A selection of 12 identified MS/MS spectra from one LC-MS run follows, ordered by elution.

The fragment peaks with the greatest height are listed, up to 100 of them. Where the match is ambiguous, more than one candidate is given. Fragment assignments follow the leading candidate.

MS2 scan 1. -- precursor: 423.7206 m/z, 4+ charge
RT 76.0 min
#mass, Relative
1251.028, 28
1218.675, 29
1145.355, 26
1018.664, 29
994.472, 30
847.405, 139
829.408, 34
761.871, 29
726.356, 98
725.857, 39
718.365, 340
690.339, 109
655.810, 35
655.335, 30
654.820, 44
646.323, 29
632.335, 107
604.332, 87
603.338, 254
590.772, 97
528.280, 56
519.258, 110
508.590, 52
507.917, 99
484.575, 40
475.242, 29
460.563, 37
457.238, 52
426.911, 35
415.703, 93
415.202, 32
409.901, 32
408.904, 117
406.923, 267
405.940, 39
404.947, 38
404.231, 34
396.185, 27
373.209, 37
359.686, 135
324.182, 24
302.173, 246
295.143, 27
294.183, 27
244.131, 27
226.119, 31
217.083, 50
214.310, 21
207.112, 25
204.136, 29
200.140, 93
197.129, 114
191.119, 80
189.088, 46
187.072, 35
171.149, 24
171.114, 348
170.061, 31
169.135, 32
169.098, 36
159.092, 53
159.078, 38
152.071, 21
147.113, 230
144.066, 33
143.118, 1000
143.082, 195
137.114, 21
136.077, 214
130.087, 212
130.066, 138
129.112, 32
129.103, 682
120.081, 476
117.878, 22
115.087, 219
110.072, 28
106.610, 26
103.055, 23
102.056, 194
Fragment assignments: y1 (147.113), y2 (204.136), y5 (603.338), y5++ (302.173), y6 (718.365), y6++ (359.686), y7 (847.405), y8 (994.472), y10++ (590.772), y11++ (654.820), y12++ (690.339), y12+++ (460.563), y13++ (725.857), y14+++ (507.917), b2 (171.114), y1-H2O (129.103), y1-NH3 (130.087), y7-H2O (829.408), y7-H2O++ (415.202), a2 (143.118), int AA-CO (115.087), int AA (143.082), int DA-CO (159.078), int DA (187.072), int AK (200.140), int KD (244.131), imm(E) (102.056), imm(F) (120.081), imm(R) (129.112), imm(W) (159.092)
Top hit: AVAAAKDAFEN(deam)GRWGK 0.99
Molecular formula: C75H114N22O23; Precursor mass error: +6.2 ppm; Share of listed intensity explained: 67%; Cleavages seen: 11 of 15; Taxon: Homo sapiens

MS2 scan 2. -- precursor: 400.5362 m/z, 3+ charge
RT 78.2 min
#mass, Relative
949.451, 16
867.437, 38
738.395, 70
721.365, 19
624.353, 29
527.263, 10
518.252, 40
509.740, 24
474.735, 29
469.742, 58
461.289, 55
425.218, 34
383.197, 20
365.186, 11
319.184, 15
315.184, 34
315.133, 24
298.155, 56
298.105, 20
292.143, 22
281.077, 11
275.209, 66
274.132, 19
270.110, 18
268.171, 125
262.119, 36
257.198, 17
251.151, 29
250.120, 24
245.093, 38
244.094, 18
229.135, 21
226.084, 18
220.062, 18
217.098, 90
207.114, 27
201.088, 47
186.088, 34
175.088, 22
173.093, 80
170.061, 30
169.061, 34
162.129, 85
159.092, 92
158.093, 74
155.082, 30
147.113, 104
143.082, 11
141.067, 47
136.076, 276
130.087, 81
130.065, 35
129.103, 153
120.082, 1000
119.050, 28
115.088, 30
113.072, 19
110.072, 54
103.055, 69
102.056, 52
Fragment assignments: y1 (147.113), y2 (275.209), y3 (461.289), y4 (624.353), y5 (738.395), y6 (867.437), y7++ (469.742), b2 (262.119), y1-H2O (129.103), y1-NH3 (130.087), y2-H2O (257.198), y5-NH3 (721.365), y6-H2O++ (425.218), y8-NH3++ (518.252), b2-NH3 (245.093), int NA-CO (158.093), int AE-CO (173.093), int NA (186.088), int AE (201.088), int EN-H2O (226.084), int EN (244.094), int NAE (315.133), int WK (315.184), imm(E) (102.056), imm(F) (120.082), imm(Y) (136.076), imm(W) (159.092)
Top hit: FNAENYWKK 0.99
Molecular formula: C57H78N14O15; Precursor mass error: +8.0 ppm; Share of listed intensity explained: 70%; Cleavages seen: 7 of 8; Taxon: Homo sapiens

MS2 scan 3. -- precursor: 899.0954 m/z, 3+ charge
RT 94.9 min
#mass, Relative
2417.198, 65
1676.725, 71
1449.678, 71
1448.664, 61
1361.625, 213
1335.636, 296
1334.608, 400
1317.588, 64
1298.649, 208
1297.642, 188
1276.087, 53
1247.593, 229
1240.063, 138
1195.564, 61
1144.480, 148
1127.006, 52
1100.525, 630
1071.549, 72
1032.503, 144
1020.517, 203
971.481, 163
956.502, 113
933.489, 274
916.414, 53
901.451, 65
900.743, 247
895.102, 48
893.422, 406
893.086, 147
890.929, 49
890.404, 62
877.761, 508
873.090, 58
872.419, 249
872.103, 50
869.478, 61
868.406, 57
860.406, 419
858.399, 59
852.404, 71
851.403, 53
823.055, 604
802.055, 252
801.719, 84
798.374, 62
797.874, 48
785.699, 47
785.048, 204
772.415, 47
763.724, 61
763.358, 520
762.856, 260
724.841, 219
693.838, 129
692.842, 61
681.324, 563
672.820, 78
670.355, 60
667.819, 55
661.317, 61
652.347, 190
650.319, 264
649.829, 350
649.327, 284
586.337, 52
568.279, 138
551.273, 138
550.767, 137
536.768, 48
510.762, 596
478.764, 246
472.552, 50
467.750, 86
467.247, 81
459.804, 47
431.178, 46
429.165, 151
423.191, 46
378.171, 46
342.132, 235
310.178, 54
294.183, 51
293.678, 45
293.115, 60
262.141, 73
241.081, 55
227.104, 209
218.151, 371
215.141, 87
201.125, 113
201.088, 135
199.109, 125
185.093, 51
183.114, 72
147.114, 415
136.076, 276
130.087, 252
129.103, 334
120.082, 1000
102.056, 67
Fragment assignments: y1 (147.114), y2 (218.151), y8 (933.489), y8++ (467.247), y9 (1020.517), y9++ (510.762), y10++ (568.279), y12++ (681.324), y13 (1448.664), y13++ (724.841), y14++ (798.374), y22+++ (823.055), b6 (670.355), b9 (971.481), b10 (1100.525), b10++ (550.767), b11 (1247.593), b12++ (667.819), y1-H2O (129.103), y1-NH3 (130.087), y5-CH4SO (586.337), y9-CH4SO++ (478.764), y10-CH4SO (1071.549), y12-CH4SO (1297.642), y12-CH4SO++ (649.327), y13-CH4SO++ (692.842), b6-H2O (652.347), b12-NH3 (1317.588), a2 (201.125), precursor-CH4SO+++ (877.761), precursor-H2O+++ (893.086), precursor-NH3+++ (893.422), int SP (185.093), int PE-CO (199.109), int EA (201.088), int PE (227.104), int PED (342.132), int SPED (429.165), int TEAE (431.178), imm(E) (102.056), imm(F) (120.082), y8++ isotope (467.750), b10++ isotope (551.273), y12-CH4SO++ isotope (649.829), y12-CH4SO isotope (1298.649), y13 isotope (1449.678)
Top hit: LDDRVATEAEFSPEDSPSVRM(ox)EAK 0.90
Molecular formula: C112H179N31O44S; Precursor mass error: +7.4 ppm; Share of listed intensity explained: 62%; Cleavages seen: 11 of 23; Taxon: Homo sapiens

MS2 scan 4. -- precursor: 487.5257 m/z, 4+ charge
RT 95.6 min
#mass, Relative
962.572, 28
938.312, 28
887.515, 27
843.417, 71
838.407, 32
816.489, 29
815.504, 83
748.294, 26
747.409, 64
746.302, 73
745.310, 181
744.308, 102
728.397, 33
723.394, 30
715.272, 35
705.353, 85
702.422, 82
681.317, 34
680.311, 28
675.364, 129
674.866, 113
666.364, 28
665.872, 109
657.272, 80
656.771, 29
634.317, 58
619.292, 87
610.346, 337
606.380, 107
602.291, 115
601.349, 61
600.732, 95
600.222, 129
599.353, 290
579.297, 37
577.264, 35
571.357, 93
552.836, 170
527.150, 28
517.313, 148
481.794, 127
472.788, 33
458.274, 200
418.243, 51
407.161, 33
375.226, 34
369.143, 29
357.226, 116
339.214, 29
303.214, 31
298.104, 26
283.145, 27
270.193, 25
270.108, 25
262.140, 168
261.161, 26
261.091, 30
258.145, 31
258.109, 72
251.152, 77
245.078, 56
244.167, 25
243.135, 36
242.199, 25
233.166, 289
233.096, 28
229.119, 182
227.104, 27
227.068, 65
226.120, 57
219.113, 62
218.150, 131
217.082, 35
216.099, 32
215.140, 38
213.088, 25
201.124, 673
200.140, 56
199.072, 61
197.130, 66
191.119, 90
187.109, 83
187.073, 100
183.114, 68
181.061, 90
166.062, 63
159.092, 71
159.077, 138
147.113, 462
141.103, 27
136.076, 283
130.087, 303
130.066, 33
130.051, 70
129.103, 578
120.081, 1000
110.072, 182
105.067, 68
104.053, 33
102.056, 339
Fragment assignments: y1 (147.113), y2 (218.150), y6 (702.422), y7 (815.504), y8 (962.572), y8++ (481.794), y9++ (517.313), y10++ (552.836), y11++ (610.346), y12++ (674.866), b2 (270.193), b3 (357.226), b5 (599.353), b6 (728.397), b7 (843.417), y1-H2O (129.103), y1-NH3 (130.087), y2-H2O (200.140), y2-NH3 (201.124), y8-H2O++ (472.788), b3-H2O (339.214), a2 (242.199), a5 (571.357), int DA-CO (159.077), int DA (187.073), int AF-CO (191.119), int SE-H2O (199.072), int EI-CO (215.140), int SE (217.082), int AF (219.113), int ED-H2O (227.068), int FL-CO (233.166), int EI (243.135), int ED (245.078), int DAA (258.109), int EK (258.145), int FL (261.161), imm(E) (102.056), imm(F) (120.081), y12++ isotope (675.364)
Top hit: RISEIEDAAFLAREKAK 0.99
Molecular formula: C85H143N25O27; Precursor mass error: +7.8 ppm; Share of listed intensity explained: 62%; Cleavages seen: 11 of 16; Taxon: Homo sapiens

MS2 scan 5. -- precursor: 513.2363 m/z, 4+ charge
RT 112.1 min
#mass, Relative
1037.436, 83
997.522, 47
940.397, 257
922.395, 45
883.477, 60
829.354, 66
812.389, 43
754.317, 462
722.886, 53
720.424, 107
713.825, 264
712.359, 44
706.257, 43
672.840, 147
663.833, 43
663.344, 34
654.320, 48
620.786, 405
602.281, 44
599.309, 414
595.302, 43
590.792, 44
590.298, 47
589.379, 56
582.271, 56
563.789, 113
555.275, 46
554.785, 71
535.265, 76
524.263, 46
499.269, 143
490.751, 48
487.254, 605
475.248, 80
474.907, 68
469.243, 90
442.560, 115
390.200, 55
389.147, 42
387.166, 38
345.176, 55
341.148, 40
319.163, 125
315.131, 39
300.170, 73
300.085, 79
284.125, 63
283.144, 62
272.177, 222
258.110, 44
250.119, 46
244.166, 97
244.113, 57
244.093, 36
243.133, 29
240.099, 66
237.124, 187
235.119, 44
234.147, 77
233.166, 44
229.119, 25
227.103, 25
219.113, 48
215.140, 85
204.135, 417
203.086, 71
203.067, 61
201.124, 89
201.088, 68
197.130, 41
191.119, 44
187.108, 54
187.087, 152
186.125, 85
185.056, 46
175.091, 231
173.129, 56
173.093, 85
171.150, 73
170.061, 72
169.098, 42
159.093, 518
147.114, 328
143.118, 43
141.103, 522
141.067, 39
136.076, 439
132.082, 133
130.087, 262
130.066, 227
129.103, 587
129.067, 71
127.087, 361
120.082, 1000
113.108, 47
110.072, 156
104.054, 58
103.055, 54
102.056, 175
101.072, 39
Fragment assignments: y1 (147.114), y5 (589.379), y5+++ (197.130), y6 (720.424), y7 (883.477), y8 (997.522), y8++ (499.269), y9++ (563.789), y10++ (599.309), y11++ (672.840), b2 (203.086), b6 (706.257), y1-H2O (129.103), y1-NH3 (130.087), y8-NH3++ (490.751), y9-H2O++ (554.785), y9-NH3++ (555.275), y10-H2O++ (590.298), y10-NH3++ (590.792), y11-H2O++ (663.833), a2 (175.091), int AEN (315.131), int SDW (389.147), imm(E) (102.056), imm(M) (104.054), imm(F) (120.082), imm(Y) (136.076), imm(W) (159.093)
Top hit: AMDSDWFAENYMGRKTK 0.99
Molecular formula: C89H132N24O28S2; Precursor mass error: +3.7 ppm; Share of listed intensity explained: 40%; Cleavages seen: 9 of 16; Taxon: Homo sapiens

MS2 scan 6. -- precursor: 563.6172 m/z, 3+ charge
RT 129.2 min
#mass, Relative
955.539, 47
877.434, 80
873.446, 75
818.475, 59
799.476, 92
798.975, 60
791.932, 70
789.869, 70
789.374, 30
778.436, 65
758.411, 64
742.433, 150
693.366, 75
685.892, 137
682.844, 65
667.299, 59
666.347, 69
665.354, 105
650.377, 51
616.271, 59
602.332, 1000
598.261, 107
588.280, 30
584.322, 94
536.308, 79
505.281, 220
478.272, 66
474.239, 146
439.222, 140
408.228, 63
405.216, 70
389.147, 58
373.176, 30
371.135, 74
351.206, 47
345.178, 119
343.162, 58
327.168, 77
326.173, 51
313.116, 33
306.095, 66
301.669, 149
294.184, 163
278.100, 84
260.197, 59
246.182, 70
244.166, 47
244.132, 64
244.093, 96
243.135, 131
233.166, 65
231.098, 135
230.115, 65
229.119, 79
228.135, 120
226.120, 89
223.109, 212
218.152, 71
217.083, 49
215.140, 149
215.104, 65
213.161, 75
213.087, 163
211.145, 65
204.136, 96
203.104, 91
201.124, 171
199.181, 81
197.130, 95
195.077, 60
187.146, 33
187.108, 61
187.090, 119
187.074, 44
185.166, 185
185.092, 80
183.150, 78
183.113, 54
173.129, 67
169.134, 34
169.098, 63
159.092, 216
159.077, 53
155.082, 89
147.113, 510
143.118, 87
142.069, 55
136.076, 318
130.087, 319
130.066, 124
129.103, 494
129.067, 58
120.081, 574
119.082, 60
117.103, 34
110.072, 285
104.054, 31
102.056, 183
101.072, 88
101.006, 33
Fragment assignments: y1 (147.113), y2 (204.136), y3 (351.206), y4 (408.228), y5 (505.281), y6 (602.332), y6++ (301.669), y8 (758.411), y9 (873.446), b2 (228.135), b3 (343.162), b5 (616.271), y1-H2O (129.103), y1-NH3 (130.087), y2-NH3 (187.108), b5-H2O (598.261), a5 (588.280), int VPP (294.184), int DSW-H2O (371.135), int VTN(deam)G (373.176), int DSW (389.147), int SWVT (474.239), imm(Q) (101.072), imm(F) (120.081), imm(W) (159.092)
Top hit: VQDSWVTN(deam)GVPPGFGK 0.99
Molecular formula: C77H113N19O24; Precursor mass error: +5.4 ppm; Share of listed intensity explained: 42%; Cleavages seen: 11 of 15; Taxon: Homo sapiens

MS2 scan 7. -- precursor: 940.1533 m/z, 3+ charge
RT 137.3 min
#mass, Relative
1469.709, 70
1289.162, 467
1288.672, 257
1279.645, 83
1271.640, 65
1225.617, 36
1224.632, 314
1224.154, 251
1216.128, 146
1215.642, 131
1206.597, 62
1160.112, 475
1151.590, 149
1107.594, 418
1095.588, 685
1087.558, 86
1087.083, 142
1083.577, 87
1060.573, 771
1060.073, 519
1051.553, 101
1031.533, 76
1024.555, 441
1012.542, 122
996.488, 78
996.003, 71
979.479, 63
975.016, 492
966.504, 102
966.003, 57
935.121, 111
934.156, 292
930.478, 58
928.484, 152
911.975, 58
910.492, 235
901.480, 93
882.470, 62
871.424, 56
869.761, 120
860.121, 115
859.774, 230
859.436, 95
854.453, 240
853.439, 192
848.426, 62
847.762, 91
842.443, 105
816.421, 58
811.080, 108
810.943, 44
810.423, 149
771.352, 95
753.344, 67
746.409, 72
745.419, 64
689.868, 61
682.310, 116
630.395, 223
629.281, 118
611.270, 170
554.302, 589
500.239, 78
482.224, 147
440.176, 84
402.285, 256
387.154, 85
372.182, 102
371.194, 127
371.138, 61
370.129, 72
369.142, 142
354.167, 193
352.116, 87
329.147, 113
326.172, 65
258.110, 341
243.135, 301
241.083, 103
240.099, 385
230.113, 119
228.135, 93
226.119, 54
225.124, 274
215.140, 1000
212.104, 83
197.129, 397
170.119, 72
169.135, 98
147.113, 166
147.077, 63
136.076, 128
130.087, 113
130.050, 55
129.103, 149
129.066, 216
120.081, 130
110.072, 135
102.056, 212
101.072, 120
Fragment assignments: y1 (147.113), y3 (402.285), y5 (630.395), y6 (745.419), y7 (882.470), y9 (1107.594), y9++ (554.302), y11++ (689.868), y12++ (746.409), y15++ (910.492), y16++ (975.016), y17++ (1024.555), y18++ (1060.073), y19++ (1095.588), y20++ (1160.112), y21++ (1224.154), y22++ (1288.672), b2 (243.135), b3 (372.182), b4 (500.239), b5 (629.281), b7 (771.352), b20++ (1151.590), y1-H2O (129.103), y1-NH3 (130.087), y15-H2O++ (901.480), y16-H2O++ (966.003), y16-NH3++ (966.504), y18-NH3++ (1051.553), y19-NH3++ (1087.083), y21-NH3++ (1215.642), y22-H2O++ (1279.645), b2-H2O (225.124), b3-H2O (354.167), b4-H2O (482.224), b5-H2O (611.270), b6-H2O (682.310), b7-H2O (753.344), a1 (102.056), a2 (215.140), precursor-H2O+++ (934.156), int PQ (226.119), int EQ-CO (230.113), int EQ-H2O (240.099), int EQ (258.110), int QEA (329.147), int EQE-H2O (369.142), int IEQ (371.194), int EQE (387.154), imm(Q) (101.072), imm(H) (110.072), y18++ isotope (1060.573)
Top hit: EIEQEAAVELSQLRDPQHDLDRVK 0.90
Molecular formula: C119H196N36O43; Precursor mass error: +4.4 ppm; Share of listed intensity explained: 68%; Cleavages seen: 17 of 23

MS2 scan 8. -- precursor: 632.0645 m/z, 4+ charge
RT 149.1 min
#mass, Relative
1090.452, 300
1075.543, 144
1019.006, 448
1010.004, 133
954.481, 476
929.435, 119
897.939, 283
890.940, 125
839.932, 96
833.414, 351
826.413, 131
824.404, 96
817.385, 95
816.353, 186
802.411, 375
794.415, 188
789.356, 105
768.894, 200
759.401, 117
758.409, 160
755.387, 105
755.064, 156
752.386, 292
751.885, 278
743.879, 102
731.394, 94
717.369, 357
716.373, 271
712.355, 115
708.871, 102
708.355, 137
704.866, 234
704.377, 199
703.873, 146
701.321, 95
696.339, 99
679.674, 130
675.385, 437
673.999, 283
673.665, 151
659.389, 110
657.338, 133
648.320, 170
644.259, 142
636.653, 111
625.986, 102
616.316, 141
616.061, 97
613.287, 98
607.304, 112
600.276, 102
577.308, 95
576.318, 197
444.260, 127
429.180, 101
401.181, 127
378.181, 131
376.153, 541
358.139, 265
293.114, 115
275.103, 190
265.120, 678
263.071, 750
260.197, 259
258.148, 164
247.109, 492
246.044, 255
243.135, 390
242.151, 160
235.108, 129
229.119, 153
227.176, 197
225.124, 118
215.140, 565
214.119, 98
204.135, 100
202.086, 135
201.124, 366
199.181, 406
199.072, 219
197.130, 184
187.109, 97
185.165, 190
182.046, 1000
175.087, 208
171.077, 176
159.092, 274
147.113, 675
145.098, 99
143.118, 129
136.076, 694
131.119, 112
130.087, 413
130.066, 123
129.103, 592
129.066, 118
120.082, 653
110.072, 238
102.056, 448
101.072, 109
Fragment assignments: y1 (147.113), y10++ (648.320), y11++ (704.866), y12++ (768.894), y13++ (833.414), y14++ (897.939), y15++ (954.481), y15+++ (636.653), y16++ (1019.006), y16+++ (679.674), y17++ (1075.543), y17+++ (717.369), y18+++ (755.064), b2 (263.071), b3 (376.153), y1-H2O (129.103), y1-NH3 (130.087), y2-H2O (258.148), y2-NH3++ (130.066), y13-H2O++ (824.404), y16-H2O++ (1010.004), b2-CH4SO (199.072), b3-H2O (358.139), b5-H2O (600.276), precursor-CH4SO++++ (616.061), imm(Q) (101.072), imm(E) (102.056), imm(Y) (136.076), precursor-CH4SO++++ isotope (616.316)
Top hit: DM(ox)LLELEEQLAESRRQYEEK 0.99
Molecular formula: C106H173N29O40S; Precursor mass error: +6.9 ppm; Share of listed intensity explained: 37%; Cleavages seen: 10 of 19; Taxon: Homo sapiens

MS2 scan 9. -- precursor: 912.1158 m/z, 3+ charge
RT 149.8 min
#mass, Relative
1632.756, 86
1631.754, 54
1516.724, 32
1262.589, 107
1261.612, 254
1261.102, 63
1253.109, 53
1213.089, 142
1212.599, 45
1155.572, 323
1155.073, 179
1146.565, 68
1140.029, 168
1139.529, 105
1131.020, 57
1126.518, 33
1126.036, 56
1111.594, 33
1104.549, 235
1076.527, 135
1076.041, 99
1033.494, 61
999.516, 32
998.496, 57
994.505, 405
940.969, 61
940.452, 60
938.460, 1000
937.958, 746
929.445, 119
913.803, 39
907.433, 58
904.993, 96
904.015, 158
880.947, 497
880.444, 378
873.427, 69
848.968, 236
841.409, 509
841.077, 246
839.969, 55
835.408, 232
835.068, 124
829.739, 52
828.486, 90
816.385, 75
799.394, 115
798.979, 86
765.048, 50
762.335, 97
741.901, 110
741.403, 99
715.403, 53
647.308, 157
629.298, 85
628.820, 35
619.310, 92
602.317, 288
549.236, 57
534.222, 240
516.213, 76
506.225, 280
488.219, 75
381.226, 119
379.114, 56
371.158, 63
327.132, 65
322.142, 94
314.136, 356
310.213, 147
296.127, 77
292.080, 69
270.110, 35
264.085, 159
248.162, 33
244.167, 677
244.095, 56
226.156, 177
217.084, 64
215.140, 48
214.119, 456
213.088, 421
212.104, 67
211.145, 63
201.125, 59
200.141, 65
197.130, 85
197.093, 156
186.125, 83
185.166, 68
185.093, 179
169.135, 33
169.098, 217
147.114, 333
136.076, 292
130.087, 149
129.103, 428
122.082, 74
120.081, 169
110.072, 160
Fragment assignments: y1 (147.114), y2 (244.167), y3 (381.226), y9 (1111.594), y12++ (741.403), y14++ (880.444), y15++ (937.958), y16++ (994.505), y17++ (1076.041), y18++ (1104.549), y19++ (1155.073), y20++ (1212.599), y21++ (1261.102), y21+++ (841.077), b2 (214.119), y1-H2O (129.103), y1-NH3 (130.087), y2-H2O (226.156), y15-NH3++ (929.445), y19-NH3++ (1146.565), b2-NH3 (197.093), a2 (186.125), int PDT-H2O (296.127), int PDT (314.136), int TGY (322.142), int NPD (327.132), int PDTG (371.158), int PDTGY (534.222), int PDTGYI (647.308), imm(H) (110.072), imm(F) (120.081), imm(Y) (136.076), y12++ isotope (741.901), y21+++ isotope (841.409), y14++ isotope (880.947), y15++ isotope (938.460), y19++ isotope (1155.572)
Top hit: VNPDTGYIN(deam)YDQLEENARLFHPK 0.85; VNPDTGYINYDQ(deam)LEENARLFHPK 0.10
Molecular formula: C122H180N32O40; Precursor mass error: +8.1 ppm; Share of listed intensity explained: 60%; Cleavages seen: 13 of 22; Taxon: Homo sapiens

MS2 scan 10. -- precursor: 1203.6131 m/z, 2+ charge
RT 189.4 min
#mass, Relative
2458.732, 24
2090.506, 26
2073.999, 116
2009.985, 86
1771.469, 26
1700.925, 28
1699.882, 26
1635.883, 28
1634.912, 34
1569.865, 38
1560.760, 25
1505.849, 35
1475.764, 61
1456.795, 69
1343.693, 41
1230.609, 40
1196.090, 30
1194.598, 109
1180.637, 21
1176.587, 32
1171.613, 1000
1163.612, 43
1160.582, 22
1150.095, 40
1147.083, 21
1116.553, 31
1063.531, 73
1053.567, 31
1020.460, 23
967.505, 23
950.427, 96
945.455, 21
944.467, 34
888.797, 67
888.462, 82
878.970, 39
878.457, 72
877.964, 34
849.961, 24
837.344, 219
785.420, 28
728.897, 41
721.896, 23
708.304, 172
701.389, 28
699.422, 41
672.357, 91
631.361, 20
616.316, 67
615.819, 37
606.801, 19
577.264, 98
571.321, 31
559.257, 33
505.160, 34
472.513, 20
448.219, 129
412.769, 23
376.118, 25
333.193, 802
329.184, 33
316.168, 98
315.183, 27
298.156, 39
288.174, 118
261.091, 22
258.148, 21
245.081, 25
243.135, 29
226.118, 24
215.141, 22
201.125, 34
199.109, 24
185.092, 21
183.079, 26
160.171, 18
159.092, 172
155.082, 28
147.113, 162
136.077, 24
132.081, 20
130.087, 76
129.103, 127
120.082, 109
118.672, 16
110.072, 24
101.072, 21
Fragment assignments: y1 (147.113), y2 (333.193), y3 (448.219), y4 (577.264), y5 (708.304), y6 (837.344), y7 (950.427), y8 (1063.531), y9 (1176.587), y13 (1560.760), y19++ (1147.083), b2 (201.125), b3 (329.184), b6 (699.422), b11 (1230.609), b11++ (615.819), b12 (1343.693), b12++ (672.357), b13 (1456.795), b13++ (728.897), b14 (1569.865), b15++ (849.961), b18 (2073.999), y1-H2O (129.103), y1-NH3 (130.087), y2-H2O (315.183), y2-NH3 (316.168), y4-H2O (559.257), b11-H2O++ (606.801), b15-CH4SO (1634.912), precursor-CH4SO++ (1171.613), precursor-H2O++ (1194.598), int GP (155.082), int PT (199.109), int LT (215.141), int EL (243.135), int EM (261.091), int MED (376.118), int EMED (505.160), imm(Q) (101.072), imm(W) (159.092)
Top hit: ISQLTRM(ox)GPTELLIEMEDWK 0.99
Molecular formula: C105H172N26O34S2; Precursor mass error: +6.1 ppm; Share of listed intensity explained: 72%; Cleavages seen: 14 of 19; Taxon: Homo sapiens

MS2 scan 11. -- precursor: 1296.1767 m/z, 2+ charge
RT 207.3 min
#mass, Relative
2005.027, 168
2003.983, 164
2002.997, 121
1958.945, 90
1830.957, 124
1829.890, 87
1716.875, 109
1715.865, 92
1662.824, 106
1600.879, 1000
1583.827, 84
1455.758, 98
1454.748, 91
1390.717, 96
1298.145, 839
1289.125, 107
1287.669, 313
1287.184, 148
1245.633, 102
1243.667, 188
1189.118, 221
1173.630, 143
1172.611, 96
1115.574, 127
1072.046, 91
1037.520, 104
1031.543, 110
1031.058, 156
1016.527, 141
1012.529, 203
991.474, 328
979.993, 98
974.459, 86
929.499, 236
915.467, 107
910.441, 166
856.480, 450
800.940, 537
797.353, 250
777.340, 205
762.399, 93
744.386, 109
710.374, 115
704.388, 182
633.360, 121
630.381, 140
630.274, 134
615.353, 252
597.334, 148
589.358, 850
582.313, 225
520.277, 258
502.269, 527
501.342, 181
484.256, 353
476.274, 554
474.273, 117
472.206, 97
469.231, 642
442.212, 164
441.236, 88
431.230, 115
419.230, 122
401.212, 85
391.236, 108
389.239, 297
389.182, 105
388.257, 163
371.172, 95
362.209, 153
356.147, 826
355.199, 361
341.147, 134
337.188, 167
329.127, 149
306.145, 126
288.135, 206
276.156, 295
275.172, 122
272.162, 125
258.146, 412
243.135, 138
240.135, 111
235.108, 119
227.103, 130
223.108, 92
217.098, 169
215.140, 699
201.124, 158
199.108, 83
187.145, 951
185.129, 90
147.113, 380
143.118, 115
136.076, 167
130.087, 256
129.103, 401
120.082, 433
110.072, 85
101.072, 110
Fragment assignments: y1 (147.113), y2 (276.156), y3 (389.239), y4 (476.274), y5 (589.358), y6 (704.388), y9 (929.499), y10 (1016.527), y11 (1172.611), y12 (1243.667), y13 (1390.717), y15 (1600.879), y15++ (800.940), y16 (1715.865), y17++ (915.467), y18 (1958.945), y18++ (979.993), y20++ (1072.046), y21++ (1115.574), y22++ (1189.118), y23++ (1245.633), b2 (215.140), b3 (362.209), b5 (520.277), b6 (633.360), b7 (762.399), b9 (991.474), b15 (1662.824), b19 (2002.997), y1-H2O (129.103), y1-NH3 (130.087), y2-H2O (258.146), y15-NH3 (1583.827), b4-H2O (431.230), b5-H2O (502.269), b6-H2O (615.353), b7-H2O (744.386), b9-NH3 (974.459), a2 (187.145), precursor-H2O++ (1287.184), precursor-NH3++ (1287.669), int AL (185.129), int LS (201.124), int FS-H2O (217.098), int FS (235.108), int LE (243.135), int SAL (272.162), int FSA-H2O (288.135), int FSA (306.145), int PGAD (341.147), int IFSA (419.230), int LEND (472.206), imm(F) (120.082), y16 isotope (1716.875), b19 isotope (2003.983)
Top hit: TIFSALENDPLFARSPGADLSLEK 0.99
Molecular formula: C116H183N29O38; Precursor mass error: +4.2 ppm; Share of listed intensity explained: 61%; Cleavages seen: 20 of 23; Taxon: Homo sapiens

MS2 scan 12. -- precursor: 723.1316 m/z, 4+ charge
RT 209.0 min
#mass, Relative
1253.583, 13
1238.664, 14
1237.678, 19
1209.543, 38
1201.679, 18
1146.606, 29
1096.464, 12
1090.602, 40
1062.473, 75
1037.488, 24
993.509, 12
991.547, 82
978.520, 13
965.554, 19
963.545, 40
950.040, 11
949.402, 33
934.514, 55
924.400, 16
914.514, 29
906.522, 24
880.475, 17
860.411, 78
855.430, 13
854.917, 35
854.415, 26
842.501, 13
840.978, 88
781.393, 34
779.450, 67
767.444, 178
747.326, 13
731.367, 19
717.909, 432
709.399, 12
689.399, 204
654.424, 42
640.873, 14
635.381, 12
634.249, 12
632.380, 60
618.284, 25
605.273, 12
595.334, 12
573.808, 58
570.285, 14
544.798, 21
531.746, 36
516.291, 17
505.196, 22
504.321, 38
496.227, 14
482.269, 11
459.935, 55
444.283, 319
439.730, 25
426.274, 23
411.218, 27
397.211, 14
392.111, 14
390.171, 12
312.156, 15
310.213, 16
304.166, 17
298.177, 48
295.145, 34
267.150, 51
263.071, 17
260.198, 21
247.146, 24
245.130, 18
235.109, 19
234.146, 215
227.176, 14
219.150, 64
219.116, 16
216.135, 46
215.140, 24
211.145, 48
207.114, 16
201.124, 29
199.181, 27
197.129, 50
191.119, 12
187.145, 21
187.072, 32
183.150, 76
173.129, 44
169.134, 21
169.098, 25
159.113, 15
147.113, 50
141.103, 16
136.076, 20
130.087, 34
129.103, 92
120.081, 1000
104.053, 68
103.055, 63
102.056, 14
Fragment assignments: y1 (147.113), y2 (234.146), y4 (444.283), y6 (654.424), y12++ (640.873), y13++ (689.399), y13+++ (459.935), y14++ (717.909), y15++ (767.444), y16++ (840.978), y17++ (914.514), y18++ (950.040), b2 (227.176), b5 (618.284), b6 (731.367), b7 (860.411), y1-H2O (129.103), y1-NH3 (130.087), y2-H2O (216.135), y4-H2O (426.274), y14-NH3++ (709.399), a2 (199.181), int IS-CO (173.129), int PI-CO (183.150), int GE (187.072), int IS (201.124), int PI (211.145), int FV-CO (219.150), int FV (247.146), int DM(ox) (263.071), int FF-CO (267.150), int FF (295.145), int PIS (298.177), int FVG (304.166), int M(ox)EL (390.171), int DM(ox)E (392.111), int LGEP (397.211), int LDM(ox)E (505.196), int PGNRLG (595.334), imm(E) (102.056), imm(M) (104.053), imm(F) (120.081)
Top hit: LLDM(ox)ELEMAFFVGPGNRLGEPIPISK 0.99
Molecular formula: C131H209N31O38S2; Precursor mass error: +5.4 ppm; Share of listed intensity explained: 70%; Cleavages seen: 15 of 25; Taxon: Homo sapiens

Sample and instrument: The sample was taken from Homo sapiens. Sample conditions: method: Q Exactive, LC-MS/MS. Proteolysis was carried out with trypsin. Dissociation method: HCD.